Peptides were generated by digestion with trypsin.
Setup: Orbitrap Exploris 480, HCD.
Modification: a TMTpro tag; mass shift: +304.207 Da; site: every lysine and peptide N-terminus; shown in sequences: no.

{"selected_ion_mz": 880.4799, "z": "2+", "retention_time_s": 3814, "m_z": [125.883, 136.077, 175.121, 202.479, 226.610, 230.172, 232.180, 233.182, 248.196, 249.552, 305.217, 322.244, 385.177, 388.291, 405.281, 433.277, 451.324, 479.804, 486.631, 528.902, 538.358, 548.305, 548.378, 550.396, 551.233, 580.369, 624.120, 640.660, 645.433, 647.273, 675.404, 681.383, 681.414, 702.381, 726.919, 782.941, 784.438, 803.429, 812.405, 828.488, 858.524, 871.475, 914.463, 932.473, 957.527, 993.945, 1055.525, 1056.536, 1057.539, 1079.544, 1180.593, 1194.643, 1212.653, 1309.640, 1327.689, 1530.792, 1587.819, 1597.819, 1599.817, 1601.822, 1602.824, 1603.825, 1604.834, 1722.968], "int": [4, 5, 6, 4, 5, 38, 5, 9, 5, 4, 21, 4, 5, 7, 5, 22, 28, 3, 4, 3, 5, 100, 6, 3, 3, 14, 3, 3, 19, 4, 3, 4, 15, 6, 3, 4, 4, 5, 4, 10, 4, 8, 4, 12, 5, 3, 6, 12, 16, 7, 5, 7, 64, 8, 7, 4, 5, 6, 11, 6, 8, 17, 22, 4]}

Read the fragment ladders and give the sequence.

The neutral mass calculated from the precursor m/z 880.4799 and charge 2+ is 1758.945 Da.

y-ion series, C-terminus onward, starting at 19.018 (water plus a proton):
y1 451.324: +432.306 = K(+304.21)
y2 580.369: +129.045 = E
y3 681.414: +101.045 = T
y4 828.488: +147.074 = F
y5 957.527: +129.039 = E
y(n) 1212.653: +255.126 = an unassigned stretch
y(n) 1327.689: +115.036 = D
Gap between the last y ion and the whole peptide (MH+): 432.26 = Q with the terminal +304.21

The b series is read from the N-terminus and starts from a proton (1.007):
b1 433.277: +432.270 = Q with the terminal +304.21
b2 548.305: +115.028 = D
b4 702.381: +154.076 = a gap that could be G + P
b5 803.429: +101.048 = T
b6 932.473: +129.044 = E
b7 1079.544: +147.071 = F
b8 1180.593: +101.049 = T
b9 1309.640: +129.047 = E
Between the last b ion and the whole peptide (MH+ - H2O): 432.30 = K(+304.21)

Sequence with mass gaps: QD<gap 154.076>TEFTEK.

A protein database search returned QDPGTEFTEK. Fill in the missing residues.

154.076 = PG (calculated 154.074)
The whole peptide comes to 1758.929 Da, against 1758.945 measured.

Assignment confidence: 0.99
What each peak is:
548.305  b2
1212.653  y8
451.324  y1
433.277  b1
305.217  intact tag
681.414  y3
580.369  y2
932.473  b6
828.488  y4
1309.640  b9
871.475  precursor-H2O^2+
1079.544  b7
1194.643  y8-H2O
1327.689  y9
702.381  b4
957.527  y5
1180.593  b8
803.429  b5
405.281  a1
385.177  PGTE internal
914.463  b6-H2O